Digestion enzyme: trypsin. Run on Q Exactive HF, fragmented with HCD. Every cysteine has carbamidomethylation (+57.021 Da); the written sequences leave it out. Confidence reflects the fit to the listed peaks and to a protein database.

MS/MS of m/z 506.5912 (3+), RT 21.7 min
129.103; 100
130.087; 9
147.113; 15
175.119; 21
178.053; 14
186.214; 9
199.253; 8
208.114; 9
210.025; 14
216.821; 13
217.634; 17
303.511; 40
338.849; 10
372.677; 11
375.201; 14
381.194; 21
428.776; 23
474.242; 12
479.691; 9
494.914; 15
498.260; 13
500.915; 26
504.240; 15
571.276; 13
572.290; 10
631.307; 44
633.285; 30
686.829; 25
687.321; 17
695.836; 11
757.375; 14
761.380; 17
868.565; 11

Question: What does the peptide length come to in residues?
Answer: It has 13 residues.

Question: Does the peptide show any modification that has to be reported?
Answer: No, none.

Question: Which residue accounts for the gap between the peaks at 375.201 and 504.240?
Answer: With a residue mass of 129.043, glutamate (E) matches the gap of 129.039.

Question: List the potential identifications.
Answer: KQAQDSVKEEAER (confidence 0.99)

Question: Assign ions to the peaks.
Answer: y1 175.119, y6-NH3²⁺ 372.677, y3 375.201, y6²⁺ 381.194, y8²⁺ 474.242, p-NH3³⁺ 500.915, y4 504.240, b5 571.276, b10²⁺ 572.290, y11²⁺ 631.307, y5 633.285, y12-NH3²⁺ 686.829, b7 757.375, y6 761.380

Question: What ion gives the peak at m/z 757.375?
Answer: The peak at m/z 757.375 comes from b7, that is, the first 7 residues (KQAQDSV), charge 1+.

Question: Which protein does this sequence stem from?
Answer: Small ribosomal subunit protein uS2 (rpsB, A0A3D9KJ66, Cohnella phaseoli), residues 74 to 86; number of other genes with the same peptide: 1.